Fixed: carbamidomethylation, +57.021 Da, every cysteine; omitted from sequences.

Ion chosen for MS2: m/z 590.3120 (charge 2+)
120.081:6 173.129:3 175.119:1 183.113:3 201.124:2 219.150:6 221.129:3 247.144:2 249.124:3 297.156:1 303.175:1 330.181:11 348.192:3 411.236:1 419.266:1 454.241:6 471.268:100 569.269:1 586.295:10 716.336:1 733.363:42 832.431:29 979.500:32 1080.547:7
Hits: {"VTFVFDPAGAR": "99%"}
Formula: C55H82N14O15
Precursor mass error: +0.9 ppm
Matched intensity: 99%
Bonds covered: 8 of 10
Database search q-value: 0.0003
Precursor neutral mass: 1178.609 Da
Residues the ladder does not order: P7-A8, G9-A10
Matched peaks:
ion	m/z
immonium F	120.081
a(2)	173.129
y(1)	175.119
b(2)-H2O	183.113
b(2)	201.124
internal FV-CO	219.150
internal TF-CO	221.129
internal FV	247.144
internal TF	249.124
internal PAGA	297.156
y(3)	303.175
b(3)-H2O	330.181
b(3)	348.192
y(5)-NH3	454.241
y(5)	471.268
y(6)-NH3	569.269
y(6)	586.295
y(7)-NH3	716.336
y(7)	733.363
y(8)	832.431
y(9)	979.500
y(10)	1080.547

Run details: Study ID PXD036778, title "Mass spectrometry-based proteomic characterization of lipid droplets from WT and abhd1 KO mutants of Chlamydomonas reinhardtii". The sample was taken from Chlamydomonas reinhardtii. The sample: material: isolated lipid droplets; treatment: nitrogen starvation; genotype: abhd1-2 knockout. Enzyme: trypsin. The mass spectrometer was Q Exactive HF.